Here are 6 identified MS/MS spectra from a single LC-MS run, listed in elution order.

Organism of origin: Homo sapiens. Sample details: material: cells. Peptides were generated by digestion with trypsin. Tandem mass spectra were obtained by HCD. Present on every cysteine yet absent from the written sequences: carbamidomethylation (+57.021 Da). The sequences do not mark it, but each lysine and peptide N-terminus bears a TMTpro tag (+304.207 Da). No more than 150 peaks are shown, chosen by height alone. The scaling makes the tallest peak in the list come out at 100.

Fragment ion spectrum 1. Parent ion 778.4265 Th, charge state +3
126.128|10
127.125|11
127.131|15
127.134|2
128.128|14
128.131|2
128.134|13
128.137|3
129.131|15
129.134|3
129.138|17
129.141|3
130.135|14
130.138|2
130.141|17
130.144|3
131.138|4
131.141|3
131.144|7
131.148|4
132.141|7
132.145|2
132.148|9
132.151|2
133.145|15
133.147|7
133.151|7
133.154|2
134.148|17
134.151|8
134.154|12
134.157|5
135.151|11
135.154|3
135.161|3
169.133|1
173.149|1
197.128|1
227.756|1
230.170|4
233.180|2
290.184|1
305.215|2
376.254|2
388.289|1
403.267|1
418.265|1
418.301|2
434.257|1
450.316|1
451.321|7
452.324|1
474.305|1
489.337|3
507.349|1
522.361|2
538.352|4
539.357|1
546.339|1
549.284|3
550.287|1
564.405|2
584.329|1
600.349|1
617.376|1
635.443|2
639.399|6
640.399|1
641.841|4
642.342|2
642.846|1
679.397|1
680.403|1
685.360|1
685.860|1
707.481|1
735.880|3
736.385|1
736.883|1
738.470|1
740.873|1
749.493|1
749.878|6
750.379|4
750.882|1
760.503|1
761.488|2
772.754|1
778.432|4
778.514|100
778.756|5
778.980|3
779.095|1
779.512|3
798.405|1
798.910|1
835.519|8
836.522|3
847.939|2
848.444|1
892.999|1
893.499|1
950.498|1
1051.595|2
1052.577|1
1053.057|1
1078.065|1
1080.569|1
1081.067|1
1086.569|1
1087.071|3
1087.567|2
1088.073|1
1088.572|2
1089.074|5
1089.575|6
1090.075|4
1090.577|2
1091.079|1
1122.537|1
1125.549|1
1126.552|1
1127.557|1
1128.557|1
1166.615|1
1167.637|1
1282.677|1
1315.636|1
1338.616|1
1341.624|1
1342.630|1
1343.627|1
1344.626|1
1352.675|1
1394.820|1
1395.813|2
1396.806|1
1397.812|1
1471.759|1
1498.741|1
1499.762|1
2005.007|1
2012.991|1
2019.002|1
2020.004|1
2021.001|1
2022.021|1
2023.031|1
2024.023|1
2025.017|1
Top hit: EDKGEDSEPVTSK
Confidence in the match: almost certain, 99%
Monoisotopic mass: 2332.2580 Da | Intensity explained: 62% | Backbone bonds with an ion: 11 of 12 | From protein: Protein enabled homolog (ENAH, Q8N8S7) | Protein positions: 471-483 | Organism: Homo sapiens
Labelled peaks: 126.128 -> tag reporter; 127.125 -> tag reporter; 127.131 -> tag reporter; 127.134 -> tag reporter; 128.128 -> tag reporter; 128.131 -> tag reporter; 128.134 -> tag reporter; 128.137 -> tag reporter; 129.131 -> tag reporter; 129.134 -> tag reporter; 129.138 -> tag reporter; 129.141 -> tag reporter; 130.135 -> tag reporter; 130.138 -> tag reporter; 130.141 -> tag reporter; 130.144 -> tag reporter; 131.138 -> tag reporter; 131.141 -> tag reporter; 131.144 -> tag reporter; 131.148 -> tag reporter; 132.141 -> tag reporter; 132.145 -> tag reporter; 132.148 -> tag reporter; 132.151 -> tag reporter; 133.145 -> tag reporter; 133.147 -> tag reporter; 133.151 -> tag reporter; 133.154 -> tag reporter; 134.148 -> tag reporter; 134.151 -> tag reporter; 134.154 -> tag reporter; 134.157 -> tag reporter; 135.151 -> tag reporter; 135.154 -> tag reporter; 135.161 -> tag reporter; 169.133 -> int. PV-CO; 197.128 -> int. PV; 305.215 -> cleaved tag; 418.265 -> y5++; 434.257 -> b1; 451.321 -> y1; 452.324 -> y1 13C; 538.352 -> y2; 539.357 -> y2 13C; 549.284 -> b2; 550.287 -> b2 13C; 584.329 -> b5++; 639.399 -> y3; 640.399 -> y3 13C; 641.841 -> b6++; 642.342 -> b6++ 13C; 642.846 -> b6++ 13C2; 685.360 -> b7++; 685.860 -> b7++ 13C; 738.470 -> y4; 740.873 -> b8-H2O++; 749.878 -> b8++; 750.379 -> b8++ 13C; 750.882 -> b8++ 13C2; 772.754 -> parent-NH3+++; 798.405 -> b9++; 798.910 -> b9++ 13C; 835.519 -> y5; 836.522 -> y5 13C; 847.939 -> b10++; 848.444 -> b10++ 13C; 892.999 -> y11++; 893.499 -> y11++ 13C; 1051.595 -> y7; 1166.615 -> y8; 1167.637 -> b5; 1282.677 -> b6; 1352.675 -> y10; 1498.741 -> b8

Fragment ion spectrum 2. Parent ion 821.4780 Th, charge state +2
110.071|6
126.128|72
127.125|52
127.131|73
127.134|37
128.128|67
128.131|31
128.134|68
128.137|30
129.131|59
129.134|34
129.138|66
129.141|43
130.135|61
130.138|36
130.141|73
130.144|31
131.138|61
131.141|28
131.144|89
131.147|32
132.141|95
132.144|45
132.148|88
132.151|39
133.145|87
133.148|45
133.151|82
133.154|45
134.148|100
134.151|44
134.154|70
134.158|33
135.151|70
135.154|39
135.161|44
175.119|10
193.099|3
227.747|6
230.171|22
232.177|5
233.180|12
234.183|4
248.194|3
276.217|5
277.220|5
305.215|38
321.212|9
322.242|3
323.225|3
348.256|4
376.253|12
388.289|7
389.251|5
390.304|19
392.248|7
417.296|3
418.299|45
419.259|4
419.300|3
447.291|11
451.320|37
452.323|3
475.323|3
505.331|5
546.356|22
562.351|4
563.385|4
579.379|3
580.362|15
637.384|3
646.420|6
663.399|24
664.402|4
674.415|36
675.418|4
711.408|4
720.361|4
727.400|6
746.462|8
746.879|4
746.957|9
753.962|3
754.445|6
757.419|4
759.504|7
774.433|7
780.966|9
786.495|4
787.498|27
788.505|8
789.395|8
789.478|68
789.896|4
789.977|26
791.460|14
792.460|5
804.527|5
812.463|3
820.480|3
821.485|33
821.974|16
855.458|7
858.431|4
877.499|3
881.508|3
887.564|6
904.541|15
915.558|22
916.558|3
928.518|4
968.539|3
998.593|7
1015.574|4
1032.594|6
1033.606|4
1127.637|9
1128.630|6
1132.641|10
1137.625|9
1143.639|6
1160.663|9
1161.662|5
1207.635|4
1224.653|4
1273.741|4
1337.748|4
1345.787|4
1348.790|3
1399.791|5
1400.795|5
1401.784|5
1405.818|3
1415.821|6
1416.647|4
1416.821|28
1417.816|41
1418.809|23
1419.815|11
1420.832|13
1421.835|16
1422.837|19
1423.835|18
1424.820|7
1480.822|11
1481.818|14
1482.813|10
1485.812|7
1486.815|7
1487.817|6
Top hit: LQQLQM[+15.9949]EK
Confidence in the match: almost certain, 99%
Monoisotopic mass: 1640.9417 Da | Intensity explained: 80% | Backbone bonds with an ion: 7 of 7 | From protein: Transcriptional coactivator YAP1 (YAP1, P46937) | Protein positions: 308-315 | Organism: Homo sapiens
Labelled peaks: 126.128 -> tag reporter; 127.125 -> tag reporter; 127.131 -> tag reporter; 127.134 -> tag reporter; 128.128 -> tag reporter; 128.131 -> tag reporter; 128.134 -> tag reporter; 128.137 -> tag reporter; 129.131 -> tag reporter; 129.134 -> tag reporter; 129.138 -> tag reporter; 129.141 -> tag reporter; 130.135 -> tag reporter; 130.138 -> tag reporter; 130.141 -> tag reporter; 130.144 -> tag reporter; 131.138 -> tag reporter; 131.141 -> tag reporter; 131.144 -> tag reporter; 131.147 -> tag reporter; 132.141 -> tag reporter; 132.144 -> tag reporter; 132.148 -> tag reporter; 132.151 -> tag reporter; 133.145 -> tag reporter; 133.148 -> tag reporter; 133.151 -> tag reporter; 133.154 -> tag reporter; 134.148 -> tag reporter; 134.151 -> tag reporter; 134.154 -> tag reporter; 134.158 -> tag reporter; 135.151 -> tag reporter; 135.154 -> tag reporter; 135.161 -> tag reporter; 305.215 -> cleaved tag; 390.304 -> a1; 418.299 -> b1; 419.300 -> b1 13C; 451.320 -> y1; 452.323 -> y1 13C; 546.356 -> b2; 562.351 -> y2-H2O; 580.362 -> y2; 646.420 -> a3; 663.399 -> y3-CH4SO; 664.402 -> y3-CH4SO 13C; 674.415 -> b3; 675.418 -> b3 13C; 727.400 -> y3; 759.504 -> a4; 787.498 -> b4; 788.505 -> b4 13C; 789.478 -> parent-CH4SO++; 789.977 -> parent-CH4SO++ 13C; 791.460 -> y4-CH4SO; 792.460 -> y4-CH4SO 13C; 855.458 -> y4; 887.564 -> a5; 904.541 -> y5-CH4SO; 915.558 -> b5; 916.558 -> b5 13C; 968.539 -> y5; 998.593 -> b6-CH4SO; 1032.594 -> y6-CH4SO; 1033.606 -> y6-CH4SO 13C; 1127.637 -> b7-CH4SO; 1160.663 -> y7-CH4SO; 1161.662 -> y7-CH4SO 13C; 1207.635 -> y7-NH3; 1224.653 -> y7

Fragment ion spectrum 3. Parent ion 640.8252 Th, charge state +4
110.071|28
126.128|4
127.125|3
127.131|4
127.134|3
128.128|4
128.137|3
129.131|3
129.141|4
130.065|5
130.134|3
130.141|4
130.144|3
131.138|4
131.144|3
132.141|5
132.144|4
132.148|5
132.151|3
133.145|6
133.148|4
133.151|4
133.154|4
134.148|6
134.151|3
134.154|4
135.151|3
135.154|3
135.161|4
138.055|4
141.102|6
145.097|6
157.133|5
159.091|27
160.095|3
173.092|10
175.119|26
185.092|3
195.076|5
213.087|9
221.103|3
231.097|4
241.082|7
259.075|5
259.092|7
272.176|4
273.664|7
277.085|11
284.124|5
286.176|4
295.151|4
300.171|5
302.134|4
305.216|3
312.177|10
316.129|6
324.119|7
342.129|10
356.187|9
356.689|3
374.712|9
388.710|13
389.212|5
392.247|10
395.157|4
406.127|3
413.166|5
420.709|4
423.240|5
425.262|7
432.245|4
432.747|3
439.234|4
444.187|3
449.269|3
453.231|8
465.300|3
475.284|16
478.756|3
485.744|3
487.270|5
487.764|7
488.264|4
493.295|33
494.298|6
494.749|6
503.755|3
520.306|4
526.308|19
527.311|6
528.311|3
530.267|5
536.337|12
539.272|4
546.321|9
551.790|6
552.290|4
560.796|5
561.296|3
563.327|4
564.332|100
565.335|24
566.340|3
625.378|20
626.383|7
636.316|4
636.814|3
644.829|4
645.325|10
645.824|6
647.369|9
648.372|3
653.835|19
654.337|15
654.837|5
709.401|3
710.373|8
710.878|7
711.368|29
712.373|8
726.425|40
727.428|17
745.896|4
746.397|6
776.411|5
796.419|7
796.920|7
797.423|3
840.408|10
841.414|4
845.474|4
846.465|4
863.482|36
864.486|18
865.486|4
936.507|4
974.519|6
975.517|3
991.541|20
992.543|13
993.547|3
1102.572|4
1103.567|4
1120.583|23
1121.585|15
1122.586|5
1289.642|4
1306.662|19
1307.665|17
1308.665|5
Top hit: STAM[+15.9949]EETAIWEQHTVTLHR
Confidence in the match: almost certain, 99%
Monoisotopic mass: 2559.2712 Da | Intensity explained: 87% | Backbone bonds with an ion: 18 of 18 | From protein: Tight junction protein 1 (TJP1, Q07157) | Protein positions: 10-28 | Organism: Homo sapiens
Labelled peaks: 110.071 -> Imm-H; 126.128 -> tag reporter; 127.125 -> tag reporter; 127.131 -> tag reporter; 127.134 -> tag reporter; 128.128 -> tag reporter; 128.137 -> tag reporter; 129.131 -> tag reporter; 129.141 -> tag reporter; 130.134 -> tag reporter; 130.141 -> tag reporter; 130.144 -> tag reporter; 131.138 -> tag reporter; 131.144 -> tag reporter; 132.141 -> tag reporter; 132.144 -> tag reporter; 132.148 -> tag reporter; 132.151 -> tag reporter; 133.145 -> tag reporter; 133.148 -> tag reporter; 133.151 -> tag reporter; 133.154 -> tag reporter; 134.148 -> tag reporter; 134.151 -> tag reporter; 134.154 -> tag reporter; 135.151 -> tag reporter; 135.154 -> tag reporter; 135.161 -> tag reporter; 145.097 -> int. TA-CO; 159.091 -> Imm-W; 160.095 -> Imm-W 13C; 173.092 -> int. TA; 175.119 -> y1; 213.087 -> int. ET-H2O; 231.097 -> int. ET; 241.082 -> int. EE-H2O; 259.075 -> int. M[+15.9949]E-H2O; 259.092 -> int. EE; 272.176 -> int. IW-CO; 277.085 -> int. M[+15.9949]E; 284.124 -> int. ETA-H2O; 286.176 -> int. TAI; 295.151 -> y2-NH3; 300.171 -> int. IW; 302.134 -> int. ETA; 305.216 -> cleaved tag; 312.177 -> y2; 316.129 -> int. WE; 392.247 -> b1; 406.127 -> int. M[+15.9949]EE; 423.240 -> y7-H2O++; 425.262 -> y3; 432.245 -> y7++; 432.747 -> y7++ 13C; 444.187 -> int. WEQ; 465.300 -> a2; 475.284 -> b2-H2O; 487.270 -> y8-H2O++; 487.764 -> y8-NH3++; 488.264 -> y8-NH3++ 13C; 493.295 -> b2; 494.298 -> b2 13C; 526.308 -> y4; 527.311 -> y4 13C; 528.311 -> y4 13C2; 536.337 -> a3; 546.321 -> b3-H2O; 551.790 -> y9-H2O++; 552.290 -> y9-H2O++ 13C; 560.796 -> y9++; 561.296 -> y9++ 13C; 564.332 -> b3; 565.335 -> b3 13C; 566.340 -> b3 13C2; 625.378 -> y5; 626.383 -> y5 13C; 636.316 -> parent-H2O++++; 644.829 -> y10-H2O++; 645.325 -> y10-NH3++; 645.824 -> y10-NH3++ 13C; 647.369 -> b4-CH4SO; 648.372 -> b4-CH4SO 13C; 653.835 -> y10++; 654.337 -> y10++ 13C; 654.837 -> y10++ 13C2; 709.401 -> y6-NH3; 710.373 -> y11++; 710.878 -> y11++ 13C; 711.368 -> b4; 712.373 -> b4 13C; 726.425 -> y6; 727.428 -> y6 13C; 745.896 -> y12++; 746.397 -> y12++ 13C; 776.411 -> b5-CH4SO; 796.419 -> y13++; 796.920 -> y13++ 13C; 797.423 -> y13++ 13C2; 840.408 -> b5; 841.414 -> b5 13C; 845.474 -> y7-H2O; 863.482 -> y7; 864.486 -> y7 13C; 865.486 -> y7 13C2; 974.519 -> y8-NH3; 975.517 -> y8-NH3 13C; 991.541 -> y8; 992.543 -> y8 13C; 993.547 -> y8 13C2; 1102.572 -> y9-H2O; 1103.567 -> y9-NH3; 1120.583 -> y9; 1121.585 -> y9 13C; 1122.586 -> y9 13C2; 1289.642 -> y10-NH3; 1306.662 -> y10; 1307.665 -> y10 13C; 1308.665 -> y10 13C2

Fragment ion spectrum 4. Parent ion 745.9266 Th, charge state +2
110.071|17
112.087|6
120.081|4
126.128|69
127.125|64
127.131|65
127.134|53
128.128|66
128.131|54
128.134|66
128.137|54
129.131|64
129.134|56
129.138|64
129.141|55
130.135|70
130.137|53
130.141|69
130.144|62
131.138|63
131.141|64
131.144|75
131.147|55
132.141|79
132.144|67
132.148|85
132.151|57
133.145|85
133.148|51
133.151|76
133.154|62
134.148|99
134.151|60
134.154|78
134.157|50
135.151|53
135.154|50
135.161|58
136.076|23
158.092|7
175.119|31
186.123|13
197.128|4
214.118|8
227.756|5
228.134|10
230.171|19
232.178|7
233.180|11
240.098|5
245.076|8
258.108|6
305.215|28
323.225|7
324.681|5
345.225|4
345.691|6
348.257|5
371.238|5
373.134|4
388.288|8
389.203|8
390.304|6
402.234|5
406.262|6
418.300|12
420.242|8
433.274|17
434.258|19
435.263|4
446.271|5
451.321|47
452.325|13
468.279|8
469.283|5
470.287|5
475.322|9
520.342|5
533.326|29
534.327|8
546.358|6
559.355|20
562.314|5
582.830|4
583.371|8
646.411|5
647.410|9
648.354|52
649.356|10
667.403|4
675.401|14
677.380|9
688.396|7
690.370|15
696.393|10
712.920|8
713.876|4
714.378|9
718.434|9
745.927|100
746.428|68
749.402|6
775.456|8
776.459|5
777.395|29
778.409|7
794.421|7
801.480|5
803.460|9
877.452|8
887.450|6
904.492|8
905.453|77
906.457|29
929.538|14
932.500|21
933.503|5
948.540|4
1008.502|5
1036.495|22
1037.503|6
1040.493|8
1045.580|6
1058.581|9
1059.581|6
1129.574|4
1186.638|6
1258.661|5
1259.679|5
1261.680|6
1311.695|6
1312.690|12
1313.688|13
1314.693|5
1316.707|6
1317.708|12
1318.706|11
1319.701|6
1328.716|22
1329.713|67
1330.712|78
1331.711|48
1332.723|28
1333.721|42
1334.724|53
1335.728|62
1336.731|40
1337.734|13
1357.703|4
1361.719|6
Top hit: QEQLELTLGR
Confidence in the match: highly likely, 90%
Monoisotopic mass: 1489.8425 Da | Intensity explained: 67% | Backbone bonds with an ion: 8 of 9 | From protein: Microtubule-actin cross-linking factor 1, isoforms 1/2/3/4/5 (MACF1, Q9UPN3) | Protein positions: 5225-5234 | Organism: Homo sapiens
Labelled peaks: 112.087 -> Imm-R-NH3; 126.128 -> tag reporter; 127.125 -> tag reporter; 127.131 -> tag reporter; 127.134 -> tag reporter; 128.128 -> tag reporter; 128.131 -> tag reporter; 128.134 -> tag reporter; 128.137 -> tag reporter; 129.131 -> tag reporter; 129.134 -> tag reporter; 129.138 -> tag reporter; 129.141 -> tag reporter; 130.135 -> tag reporter; 130.137 -> tag reporter; 130.141 -> tag reporter; 130.144 -> tag reporter; 131.138 -> tag reporter; 131.141 -> tag reporter; 131.144 -> tag reporter; 131.147 -> tag reporter; 132.141 -> tag reporter; 132.144 -> tag reporter; 132.148 -> tag reporter; 132.151 -> tag reporter; 133.145 -> tag reporter; 133.148 -> tag reporter; 133.151 -> tag reporter; 133.154 -> tag reporter; 134.148 -> tag reporter; 134.151 -> tag reporter; 134.154 -> tag reporter; 134.157 -> tag reporter; 135.151 -> tag reporter; 135.154 -> tag reporter; 135.161 -> tag reporter; 158.092 -> y1-NH3; 175.119 -> y1; 305.215 -> cleaved tag; 345.225 -> y3; 433.274 -> b1; 446.271 -> y4; 559.355 -> y5; 562.314 -> b2; 688.396 -> y6; 690.370 -> b3; 745.927 -> parent++; 746.428 -> parent++ 13C; 775.456 -> a4; 776.459 -> a4 13C; 801.480 -> y7; 803.460 -> b4; 929.538 -> y8; 932.500 -> b5; 933.503 -> b5 13C; 1045.580 -> b6; 1058.581 -> y9; 1059.581 -> y9 13C

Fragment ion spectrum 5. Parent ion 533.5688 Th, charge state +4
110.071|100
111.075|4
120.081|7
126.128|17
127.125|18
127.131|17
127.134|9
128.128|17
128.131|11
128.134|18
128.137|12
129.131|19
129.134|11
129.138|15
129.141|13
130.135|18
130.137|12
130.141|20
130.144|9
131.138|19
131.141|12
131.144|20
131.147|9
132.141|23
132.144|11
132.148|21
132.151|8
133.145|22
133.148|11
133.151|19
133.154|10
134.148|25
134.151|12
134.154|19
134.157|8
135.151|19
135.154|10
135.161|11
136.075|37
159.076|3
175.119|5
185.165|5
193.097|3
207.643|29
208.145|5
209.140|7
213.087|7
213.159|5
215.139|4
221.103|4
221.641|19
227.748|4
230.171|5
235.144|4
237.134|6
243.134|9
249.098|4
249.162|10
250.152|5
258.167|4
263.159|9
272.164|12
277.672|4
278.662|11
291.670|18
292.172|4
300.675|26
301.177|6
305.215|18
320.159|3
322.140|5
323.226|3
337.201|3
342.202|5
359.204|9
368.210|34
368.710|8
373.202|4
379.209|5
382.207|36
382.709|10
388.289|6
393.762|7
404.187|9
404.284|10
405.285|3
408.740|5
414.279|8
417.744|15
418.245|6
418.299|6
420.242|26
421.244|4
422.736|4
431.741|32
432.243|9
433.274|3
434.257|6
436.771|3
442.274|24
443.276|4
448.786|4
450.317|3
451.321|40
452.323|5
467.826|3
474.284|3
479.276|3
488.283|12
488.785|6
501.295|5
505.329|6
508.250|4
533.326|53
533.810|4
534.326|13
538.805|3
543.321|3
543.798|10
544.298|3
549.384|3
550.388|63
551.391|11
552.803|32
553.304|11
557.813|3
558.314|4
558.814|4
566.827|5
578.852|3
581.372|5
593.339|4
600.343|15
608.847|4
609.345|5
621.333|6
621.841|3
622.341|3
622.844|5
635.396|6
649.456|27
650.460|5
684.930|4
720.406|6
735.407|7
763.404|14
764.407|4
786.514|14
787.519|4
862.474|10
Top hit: HTGYVIELQHVVK
Confidence in the match: almost certain, 99%
Monoisotopic mass: 2130.2447 Da | Intensity explained: 76% | Backbone bonds with an ion: 12 of 12 | From protein: Glutamine--tRNA ligase (QARS1, P47897) | Protein positions: 640-652 | Organism: Homo sapiens
Labelled peaks: 110.071 -> Imm-H; 111.075 -> Imm-H 13C; 126.128 -> tag reporter; 127.125 -> tag reporter; 127.131 -> tag reporter; 127.134 -> tag reporter; 128.128 -> tag reporter; 128.131 -> tag reporter; 128.134 -> tag reporter; 128.137 -> tag reporter; 129.131 -> tag reporter; 129.134 -> tag reporter; 129.138 -> tag reporter; 129.141 -> tag reporter; 130.135 -> tag reporter; 130.137 -> tag reporter; 130.141 -> tag reporter; 130.144 -> tag reporter; 131.138 -> tag reporter; 131.141 -> tag reporter; 131.144 -> tag reporter; 131.147 -> tag reporter; 132.141 -> tag reporter; 132.144 -> tag reporter; 132.148 -> tag reporter; 132.151 -> tag reporter; 133.145 -> tag reporter; 133.148 -> tag reporter; 133.151 -> tag reporter; 133.154 -> tag reporter; 134.148 -> tag reporter; 134.151 -> tag reporter; 134.154 -> tag reporter; 134.157 -> tag reporter; 135.151 -> tag reporter; 135.154 -> tag reporter; 135.161 -> tag reporter; 136.075 -> Imm-Y; 159.076 -> int. TG; 185.165 -> int. VI-CO; 209.140 -> int. HV-CO; 213.159 -> int. VI; 215.139 -> int. IE-CO; 221.641 -> b1++; 237.134 -> int. HV; 243.134 -> int. IE; 263.159 -> b2-H2O++; 272.164 -> b2++; 291.670 -> b3-H2O++; 292.172 -> b3-H2O++ 13C; 300.675 -> b3++; 301.177 -> b3++ 13C; 305.215 -> cleaved tag; 320.159 -> int. GYV; 322.140 -> int. TGY; 342.202 -> int. VIE; 373.202 -> b4-H2O++; 379.209 -> int. LQH; 382.207 -> b4++; 382.709 -> b4++ 13C; 393.762 -> y4++; 414.279 -> a1; 422.736 -> b5-H2O++; 431.741 -> b5++; 432.243 -> b5++ 13C; 442.274 -> b1; 443.276 -> b1 13C; 451.321 -> y1; 452.323 -> y1 13C; 479.276 -> b6-H2O++; 488.283 -> b6++; 488.785 -> b6++ 13C; 508.250 -> int. ELQH; 543.321 -> b2; 543.798 -> b7-H2O++; 544.298 -> b7-H2O++ 13C; 550.388 -> y2; 551.391 -> y2 13C; 552.803 -> b7++; 553.304 -> b7++ 13C; 578.852 -> y7++; 600.343 -> b3; 609.345 -> b8++; 635.396 -> y8++; 649.456 -> y3; 650.460 -> y3 13C; 684.930 -> y9++; 735.407 -> a4; 763.404 -> b4; 764.407 -> b4 13C; 786.514 -> y4; 787.519 -> y4 13C; 862.474 -> b5

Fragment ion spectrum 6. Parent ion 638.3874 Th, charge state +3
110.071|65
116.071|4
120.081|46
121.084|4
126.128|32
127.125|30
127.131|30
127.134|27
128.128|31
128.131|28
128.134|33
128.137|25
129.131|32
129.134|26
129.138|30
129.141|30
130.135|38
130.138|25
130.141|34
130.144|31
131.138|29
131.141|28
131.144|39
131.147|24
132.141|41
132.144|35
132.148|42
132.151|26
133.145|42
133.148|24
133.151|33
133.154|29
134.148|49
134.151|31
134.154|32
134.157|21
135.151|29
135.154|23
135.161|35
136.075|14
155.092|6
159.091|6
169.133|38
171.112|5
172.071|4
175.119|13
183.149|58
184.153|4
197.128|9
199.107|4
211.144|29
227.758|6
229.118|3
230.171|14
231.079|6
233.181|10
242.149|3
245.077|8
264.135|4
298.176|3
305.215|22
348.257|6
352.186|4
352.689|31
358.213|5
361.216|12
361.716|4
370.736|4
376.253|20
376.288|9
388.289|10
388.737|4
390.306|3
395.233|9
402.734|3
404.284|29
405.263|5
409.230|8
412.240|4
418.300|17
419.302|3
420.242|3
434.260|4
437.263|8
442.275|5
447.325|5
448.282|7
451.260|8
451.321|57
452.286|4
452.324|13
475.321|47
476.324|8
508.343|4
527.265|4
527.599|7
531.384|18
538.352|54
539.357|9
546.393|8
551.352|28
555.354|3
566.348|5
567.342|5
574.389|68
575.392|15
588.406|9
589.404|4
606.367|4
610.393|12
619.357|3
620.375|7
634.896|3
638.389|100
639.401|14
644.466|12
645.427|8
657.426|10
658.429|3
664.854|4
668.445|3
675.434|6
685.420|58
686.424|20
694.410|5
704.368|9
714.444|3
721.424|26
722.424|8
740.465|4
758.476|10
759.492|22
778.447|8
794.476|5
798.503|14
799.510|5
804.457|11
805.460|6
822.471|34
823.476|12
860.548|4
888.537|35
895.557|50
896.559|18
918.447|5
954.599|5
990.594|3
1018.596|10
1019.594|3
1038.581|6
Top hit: AVVM[+15.9949]TPVPLFSK
Confidence in the match: almost certain, 99%
Monoisotopic mass: 1912.1353 Da | Intensity explained: 71% | Backbone bonds with an ion: 10 of 11 | From protein: Cyclin-G-associated kinase (GAK, O14976) | Protein positions: 579-590 | Organism: Homo sapiens
Labelled peaks: 120.081 -> Imm-F; 121.084 -> Imm-F 13C; 126.128 -> tag reporter; 127.125 -> tag reporter; 127.131 -> tag reporter; 127.134 -> tag reporter; 128.128 -> tag reporter; 128.131 -> tag reporter; 128.134 -> tag reporter; 128.137 -> tag reporter; 129.131 -> tag reporter; 129.134 -> tag reporter; 129.138 -> tag reporter; 129.141 -> tag reporter; 130.135 -> tag reporter; 130.138 -> tag reporter; 130.141 -> tag reporter; 130.144 -> tag reporter; 131.138 -> tag reporter; 131.141 -> tag reporter; 131.144 -> tag reporter; 131.147 -> tag reporter; 132.141 -> tag reporter; 132.144 -> tag reporter; 132.148 -> tag reporter; 132.151 -> tag reporter; 133.145 -> tag reporter; 133.148 -> tag reporter; 133.151 -> tag reporter; 133.154 -> tag reporter; 134.148 -> tag reporter; 134.151 -> tag reporter; 134.154 -> tag reporter; 134.157 -> tag reporter; 135.151 -> tag reporter; 135.154 -> tag reporter; 135.161 -> tag reporter; 298.176 -> int. TPV; 305.215 -> cleaved tag; 348.257 -> a1; 358.213 -> int. PLF; 376.253 -> b1; 447.325 -> a2; 448.282 -> y5++; 451.321 -> y1; 452.324 -> y1 13C; 475.321 -> b2; 476.324 -> b2 13C; 538.352 -> y2; 539.357 -> y2 13C; 546.393 -> a3; 574.389 -> b3; 575.392 -> b3 13C; 638.389 -> parent+++; 657.426 -> b4-CH4SO; 658.429 -> b4-CH4SO 13C; 685.420 -> y3; 686.424 -> y3 13C; 721.424 -> b4; 722.424 -> b4 13C; 758.476 -> b5-CH4SO; 794.476 -> a5; 798.503 -> y4; 799.510 -> y4 13C; 804.457 -> b5-H2O; 805.460 -> b5-H2O 13C; 822.471 -> b5; 823.476 -> b5 13C; 895.557 -> y5; 896.559 -> y5 13C; 954.599 -> b7-CH4SO; 990.594 -> a7; 1018.596 -> b7; 1019.594 -> b7 13C